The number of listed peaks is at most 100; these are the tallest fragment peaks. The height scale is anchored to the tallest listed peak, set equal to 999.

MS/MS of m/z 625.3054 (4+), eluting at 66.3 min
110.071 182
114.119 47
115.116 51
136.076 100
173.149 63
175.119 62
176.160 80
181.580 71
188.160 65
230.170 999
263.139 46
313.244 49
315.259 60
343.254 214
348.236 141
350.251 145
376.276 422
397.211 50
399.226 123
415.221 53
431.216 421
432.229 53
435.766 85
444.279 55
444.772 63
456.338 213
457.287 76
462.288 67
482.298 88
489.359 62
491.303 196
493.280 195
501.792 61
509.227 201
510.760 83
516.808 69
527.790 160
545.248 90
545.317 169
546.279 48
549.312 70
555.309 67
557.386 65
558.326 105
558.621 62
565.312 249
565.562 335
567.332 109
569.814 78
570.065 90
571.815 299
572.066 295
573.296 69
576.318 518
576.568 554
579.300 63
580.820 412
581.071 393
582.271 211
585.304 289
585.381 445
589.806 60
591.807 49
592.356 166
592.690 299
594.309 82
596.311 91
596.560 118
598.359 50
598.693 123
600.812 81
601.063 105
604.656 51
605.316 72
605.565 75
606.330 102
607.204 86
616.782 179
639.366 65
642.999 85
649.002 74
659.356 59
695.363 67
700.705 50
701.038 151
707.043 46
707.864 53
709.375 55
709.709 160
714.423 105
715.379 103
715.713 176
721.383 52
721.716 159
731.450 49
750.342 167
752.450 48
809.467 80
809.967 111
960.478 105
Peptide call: [+229.1629]-LLEERDS[+79.9663]DTS[+79.9663]K[+229.1629]DDK[+229.1629] - 0.90; or [+229.1629]-LLEERDS[+79.9663]DT[+79.9663]SK[+229.1629]DDK[+229.1629] - 0.10
Too few site-determining ions to place the modification firmly.
Formula: C90[13C]12H173N22[15N]3O42P2; Bonds covered: 10 of 13; Protein: Uncharacterized protein (PF3D7_0707200, C0H4L9); Measured neutral mass: 2497.192 Da
Assignments, assuming the first: whole tag = 230.17 | a_1 = 315.26 | b_1 = 343.25 | y_1 = 376.28 | b_5(2+) = 435.77 | b_2 = 456.34 | y_4(2+) = 482.30 | y_2 = 491.30 | b_6(2+) = 493.28 | y_5-H3PO4(2+) = 516.81 | b_7-H3PO4(2+) = 527.79 | a_3 = 557.39 | y_6-H3PO4(2+) = 567.33 | b_8-H3PO4(2+) = 585.30 | b_3 = 585.38 | parent-H3PO4(4+) = 600.81 | parent-H3PO4(4+) isotope = 601.06 | y_3 = 606.33 | b_4 = 714.42

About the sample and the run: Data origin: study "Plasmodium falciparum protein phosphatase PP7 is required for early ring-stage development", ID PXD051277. Species sampled: Plasmodium falciparum 3D7. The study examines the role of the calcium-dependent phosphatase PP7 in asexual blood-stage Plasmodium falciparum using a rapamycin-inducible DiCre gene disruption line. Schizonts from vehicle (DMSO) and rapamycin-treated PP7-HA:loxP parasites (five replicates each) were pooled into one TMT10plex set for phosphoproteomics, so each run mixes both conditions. Sample conditions: strain: 3D7 DiCre PP7-HA:loxP; material: schizonts (saponin-lysed parasite pellet); medium: RPMI 1640 with Albumax II in human erythrocytes; extract: SMOAC phosphopeptide enrichment, basic reversed-phase fractionation; tmt channels: vehicle (DMSO) vs rapamycin-induced PP7 disruption, 5 each; fraction: fraction 4. enzyme=trypsin. MS2 spectra: HCD, acquired on Orbitrap Eclipse.